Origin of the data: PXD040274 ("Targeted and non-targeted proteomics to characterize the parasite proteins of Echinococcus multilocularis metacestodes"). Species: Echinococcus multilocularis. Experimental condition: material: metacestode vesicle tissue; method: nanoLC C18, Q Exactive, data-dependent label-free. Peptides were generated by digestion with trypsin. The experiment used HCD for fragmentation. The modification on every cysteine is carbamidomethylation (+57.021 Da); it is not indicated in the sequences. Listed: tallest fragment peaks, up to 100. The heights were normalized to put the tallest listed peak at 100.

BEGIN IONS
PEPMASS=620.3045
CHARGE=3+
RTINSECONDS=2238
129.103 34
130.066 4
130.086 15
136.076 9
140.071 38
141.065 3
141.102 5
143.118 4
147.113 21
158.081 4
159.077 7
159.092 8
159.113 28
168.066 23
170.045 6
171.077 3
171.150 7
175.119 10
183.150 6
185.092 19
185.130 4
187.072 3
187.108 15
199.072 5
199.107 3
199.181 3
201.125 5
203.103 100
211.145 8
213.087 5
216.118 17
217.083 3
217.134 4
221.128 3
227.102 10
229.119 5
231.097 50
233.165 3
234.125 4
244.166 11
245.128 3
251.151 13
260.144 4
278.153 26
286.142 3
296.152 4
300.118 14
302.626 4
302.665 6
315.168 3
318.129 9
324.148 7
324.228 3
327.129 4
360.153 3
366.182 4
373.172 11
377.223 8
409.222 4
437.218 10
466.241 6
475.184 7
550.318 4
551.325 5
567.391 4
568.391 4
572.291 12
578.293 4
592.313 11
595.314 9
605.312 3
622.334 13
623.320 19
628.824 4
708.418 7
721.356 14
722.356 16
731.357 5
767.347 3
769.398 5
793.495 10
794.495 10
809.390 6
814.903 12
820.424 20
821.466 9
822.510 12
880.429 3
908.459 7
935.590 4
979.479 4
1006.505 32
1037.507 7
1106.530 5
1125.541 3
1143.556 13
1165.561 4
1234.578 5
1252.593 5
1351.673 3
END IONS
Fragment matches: y1 +K at 147.113 | y2 +M at 278.153 | y3 +V at 377.223 | y5 +SQ at 592.313 | y6 +E at 721.356 | y7 +V at 820.424 | y8 +W at 1006.505 | y9 +H at 1143.556 | y9^2 at 572.291 | y10^2 +L at 628.824 | y14^2 at 814.903 | b2 +TE at 231.097 | b3 +S at 318.129 | y1-H2O at 129.103 | y1-NH3 at 130.086 | y2-H2O at 260.144 | y9-H2O at 1125.541 | b2-H2O at 213.087 | b3-H2O at 300.118 | a2 at 203.103 | int VAD at 286.142 | int SQV at 315.168 | int SVAD at 373.172 | int ADLH at 437.218 | immonium W at 159.092
ID: TESVADLHWVESQVMK, 99%
Molecular formula: C81H127N21O27S
Theoretical neutral mass: 1857.8931 Da
Error: -0.8 ppm
Backbone bonds with an ion: 11 of 15
Taxon: Echinococcus multilocularis
Measured neutral mass: 1857.892 Da
Residues the ladder does not order: T1-E2, V4-D6, S12-Q13